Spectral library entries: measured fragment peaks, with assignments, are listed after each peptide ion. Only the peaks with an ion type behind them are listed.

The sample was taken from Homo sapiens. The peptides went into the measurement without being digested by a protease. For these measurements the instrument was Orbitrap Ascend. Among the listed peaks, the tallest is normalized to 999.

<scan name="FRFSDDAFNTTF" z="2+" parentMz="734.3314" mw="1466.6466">
<mz>120.081 166.086 267.134 287.151 653.304 768.331 839.370 986.439 1100.480 1173.531 1183.517 1201.524 1284.566</mz>
<height>665 154 356 89 132 522 720 999 848 190 619 551 240</height>
<assignment>"F immonium" "y1" "y2" "b2-NH3" "b5" "b6" "b7" "b8" "b9" "a10" "b10-H2O" "b10" "b11-H2O"</assignment>
</scan>
Conf.: high

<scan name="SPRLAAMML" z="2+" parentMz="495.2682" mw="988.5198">
<mz>132.102 263.143 525.313 568.356 596.352 640.359 699.398 727.393 830.438 858.432</mz>
<height>108 111 35 32 228 17 254 999 175 436</height>
<assignment>"y1" "y2" "b5" "a6" "b6" "int. PRLAAM" "a7" "b7" "a8" "b8"</assignment>
</scan>
Conf.: high

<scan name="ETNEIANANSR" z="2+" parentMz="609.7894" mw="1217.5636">
<mz>175.119 203.103 213.087 216.098 226.082 244.093 262.151 327.130 345.141 357.177 376.194 447.230 456.173 474.184 544.247 561.274 569.259 615.284 632.311 745.396 874.438 971.454 988.482</mz>
<height>22 22 37 34 65 124 28 93 35 36 62 84 190 86 23 292 37 61 999 508 166 34 200</height>
<assignment>"y1" "a2" "b2-H2O" "int. TN" "int. NE-H2O" "int. NE" "y2" "b3-H2O" "b3" "int. NEI" "y3" "y4" "b4-H2O" "b4" "y5-NH3" "y5" "b5-H2O" "y6-NH3" "y6" "y7" "y8" "y9-NH3" "y9"</assignment>
</scan>
Conf.: high

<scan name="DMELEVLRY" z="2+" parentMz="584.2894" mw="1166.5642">
<mz>136.076 182.081 219.080 247.075 550.336 679.379 792.462</mz>
<height>999 244 283 116 171 387 325</height>
<assignment>"Y immonium" "y1" "a2" "b2" "y4" "y5" "y6"</assignment>
</scan>
Conf.: high